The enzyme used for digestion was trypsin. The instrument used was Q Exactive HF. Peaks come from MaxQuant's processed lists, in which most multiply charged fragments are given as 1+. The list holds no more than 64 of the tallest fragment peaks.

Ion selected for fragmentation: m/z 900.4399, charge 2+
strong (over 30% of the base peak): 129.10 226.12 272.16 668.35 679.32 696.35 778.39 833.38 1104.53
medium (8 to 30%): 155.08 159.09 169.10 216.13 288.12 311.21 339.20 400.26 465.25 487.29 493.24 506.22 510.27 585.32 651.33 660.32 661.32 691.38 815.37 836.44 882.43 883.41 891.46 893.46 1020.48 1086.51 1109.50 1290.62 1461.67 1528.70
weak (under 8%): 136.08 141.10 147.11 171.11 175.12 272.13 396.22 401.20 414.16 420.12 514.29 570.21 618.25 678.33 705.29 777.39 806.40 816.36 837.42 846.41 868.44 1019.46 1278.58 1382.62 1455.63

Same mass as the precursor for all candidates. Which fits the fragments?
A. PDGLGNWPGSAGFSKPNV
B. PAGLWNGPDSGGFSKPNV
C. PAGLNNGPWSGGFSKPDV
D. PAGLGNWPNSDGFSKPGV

PAGLGNWPNSDGFSKPGV, listed as D. How many b and y ions match? 2 for A, 8 for B, 5 for C and 15 for D.

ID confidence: 0.99
Peak identities: a2 = 141.10, PG internal = 155.08, imm(W) = 159.09, b2 = 169.10, GL internal = 171.11, SK internal = 216.13, b3 = 226.12, y3 = 272.16, a4 = 311.21, b4 = 339.20, b5 = 396.22, y4 = 400.26, PNSD internal = 414.16, y5 = 487.29, b6-17 = 493.24, b6 = 510.27, PNSDGF internal = 618.25, a7 = 668.35, b7-17 = 679.32, y7 = 691.38, b7 = 696.35, y8 = 806.40, b17-17(2+) = 833.38, y11 = 1104.53, b11 = 1109.50, y12 = 1290.62, b14-18 = 1382.62, y14 = 1461.67